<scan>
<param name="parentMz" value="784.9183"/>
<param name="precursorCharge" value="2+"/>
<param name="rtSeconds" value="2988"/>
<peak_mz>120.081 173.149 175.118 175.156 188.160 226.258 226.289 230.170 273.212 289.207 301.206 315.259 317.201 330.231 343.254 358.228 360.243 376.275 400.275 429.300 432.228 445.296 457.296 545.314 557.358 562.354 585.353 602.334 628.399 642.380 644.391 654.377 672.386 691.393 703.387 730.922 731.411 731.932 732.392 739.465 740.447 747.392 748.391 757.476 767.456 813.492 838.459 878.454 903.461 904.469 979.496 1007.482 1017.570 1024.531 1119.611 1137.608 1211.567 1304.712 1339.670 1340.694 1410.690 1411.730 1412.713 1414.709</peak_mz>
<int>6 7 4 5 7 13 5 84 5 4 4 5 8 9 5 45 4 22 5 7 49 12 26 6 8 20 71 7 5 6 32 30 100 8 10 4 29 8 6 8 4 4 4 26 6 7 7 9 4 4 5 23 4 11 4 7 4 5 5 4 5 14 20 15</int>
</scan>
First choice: (tmt)-SDIGEFEWK(tmt)
Assignment confidence: high, 99%
Chemical formula: C67[13C]8H111N13[15N]2O21 | Calculated monoisotopic mass: 1567.8288 Da | Mass error: -4.3 ppm | Cleavages seen: 8 of 8 | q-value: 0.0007 | Species: Homo sapiens | Measured neutral mass: 1567.822 Da | Order taken from the database: none
Annotated peaks:
- imm. F, 120.081
- intact tag, 230.170
- a(1), 289.207
- b(1), 317.201
- y(1), 376.275
- b(2), 432.228
- b(3), 545.314
- y(2), 562.354
- b(4), 602.334
- y(3), 691.393
- y(4), 838.459
- b(6), 878.454
- a(7), 979.496
- b(7), 1007.482
- y(6), 1024.531
- y(7)-H2O, 1119.611
- y(7), 1137.608

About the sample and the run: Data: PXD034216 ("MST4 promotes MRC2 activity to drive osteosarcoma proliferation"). Source species: Homo sapiens. The sample: strain: SaOS-2; material: osteosarcoma cells; tmt mix: MST4 overexpression and empty vector control, three replicates each. Proteins were digested with trypsin. The instrument in this experiment was Orbitrap Fusion; ions were fragmented by HCD.